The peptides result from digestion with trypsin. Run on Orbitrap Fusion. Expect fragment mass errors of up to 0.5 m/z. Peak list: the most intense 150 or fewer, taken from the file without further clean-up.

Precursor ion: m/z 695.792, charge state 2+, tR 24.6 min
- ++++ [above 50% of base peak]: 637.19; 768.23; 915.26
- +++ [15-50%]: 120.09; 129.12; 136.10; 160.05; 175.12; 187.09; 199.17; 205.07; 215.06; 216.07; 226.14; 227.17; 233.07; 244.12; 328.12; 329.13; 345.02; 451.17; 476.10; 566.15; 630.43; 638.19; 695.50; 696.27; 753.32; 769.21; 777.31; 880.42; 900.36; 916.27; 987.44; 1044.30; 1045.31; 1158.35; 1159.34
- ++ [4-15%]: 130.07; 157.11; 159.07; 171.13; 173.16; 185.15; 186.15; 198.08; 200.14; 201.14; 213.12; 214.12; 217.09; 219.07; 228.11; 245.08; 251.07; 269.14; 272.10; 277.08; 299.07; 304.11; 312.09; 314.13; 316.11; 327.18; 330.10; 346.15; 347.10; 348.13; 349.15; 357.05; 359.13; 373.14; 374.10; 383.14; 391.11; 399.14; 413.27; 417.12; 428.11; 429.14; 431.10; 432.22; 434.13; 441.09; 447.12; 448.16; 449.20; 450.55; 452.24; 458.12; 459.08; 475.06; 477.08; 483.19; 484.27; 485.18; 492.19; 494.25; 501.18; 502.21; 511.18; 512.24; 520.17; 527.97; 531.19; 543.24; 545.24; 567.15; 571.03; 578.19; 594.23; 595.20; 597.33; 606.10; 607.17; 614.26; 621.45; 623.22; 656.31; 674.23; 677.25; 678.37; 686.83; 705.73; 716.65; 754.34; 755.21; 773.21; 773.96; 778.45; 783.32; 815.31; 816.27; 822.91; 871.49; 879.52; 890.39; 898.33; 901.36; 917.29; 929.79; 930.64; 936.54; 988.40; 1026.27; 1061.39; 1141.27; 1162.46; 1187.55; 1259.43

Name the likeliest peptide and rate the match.
MTNEFMADFER (0.99)

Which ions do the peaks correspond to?
175.12 y1+
304.11 y2+
451.17 y3+
566.15 y4+
637.19 y5+
768.23 y6+
915.26 y7+
1044.30 y8+
1158.35 y9+
1259.43 y10+
630.43 y10++
233.07 b2+
347.10 b3+
476.10 b4+
623.22 b5+
434.13 y3-NH3+
898.33 y7-NH3+
215.06 b2-H2O+
329.13 b3-H2O+
458.12 b4-H2O+
606.10 b5-NH3+
205.07 a2+
448.16 a4+
595.20 a5+
120.09 imm. F
452.24 y3+ isotope
477.08 b4+ isotope
567.15 y4+ isotope
638.19 y5+ isotope
769.21 y6+ isotope
916.27 y7+ isotope
1045.31 y8+ isotope
1159.34 y9+ isotope

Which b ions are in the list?
b2, b3, b4 and b5.

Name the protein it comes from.
RE23139p1 (CG32920, Q9VEC8, Drosophila melanogaster), residues 97 to 107.